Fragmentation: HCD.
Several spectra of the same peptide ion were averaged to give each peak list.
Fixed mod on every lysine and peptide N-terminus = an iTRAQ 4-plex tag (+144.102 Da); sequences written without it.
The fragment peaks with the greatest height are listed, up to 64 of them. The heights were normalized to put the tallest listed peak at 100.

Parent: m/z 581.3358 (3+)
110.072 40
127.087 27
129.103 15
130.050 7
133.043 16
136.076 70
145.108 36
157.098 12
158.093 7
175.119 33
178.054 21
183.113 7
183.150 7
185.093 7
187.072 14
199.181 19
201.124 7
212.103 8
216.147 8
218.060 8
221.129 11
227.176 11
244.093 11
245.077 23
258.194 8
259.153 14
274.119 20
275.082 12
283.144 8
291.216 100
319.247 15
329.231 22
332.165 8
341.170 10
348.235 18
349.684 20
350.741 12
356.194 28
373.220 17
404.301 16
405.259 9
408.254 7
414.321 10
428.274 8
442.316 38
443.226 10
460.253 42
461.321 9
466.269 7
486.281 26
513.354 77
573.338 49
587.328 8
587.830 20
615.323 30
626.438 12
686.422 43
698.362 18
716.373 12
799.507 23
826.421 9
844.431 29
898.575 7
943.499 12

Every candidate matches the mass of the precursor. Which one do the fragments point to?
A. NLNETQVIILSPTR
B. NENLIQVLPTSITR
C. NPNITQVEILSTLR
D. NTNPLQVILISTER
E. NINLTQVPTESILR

It is A, NLNETQVIILSPTR. Series b and y, matched ions: 13 for A, 3 for B, 3 for C, 2 for D and 3 for E.

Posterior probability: 0.99
Assigned peaks: 145.108 = cleaved tag, 158.093 = y1-NH3, 175.119 = y1, 259.153 = b1, 356.194 = y3-NH3, 373.220 = y3, 443.226 = y4-NH3, 460.253 = y4, 486.281 = b3, 573.338 = y5, 587.328 = a4, 615.323 = b4, 686.422 = y6, 698.362 = b5-H2O, 716.373 = b5, 799.507 = y7, 826.421 = b6-H2O, 844.431 = b6, 898.575 = y8, 943.499 = b7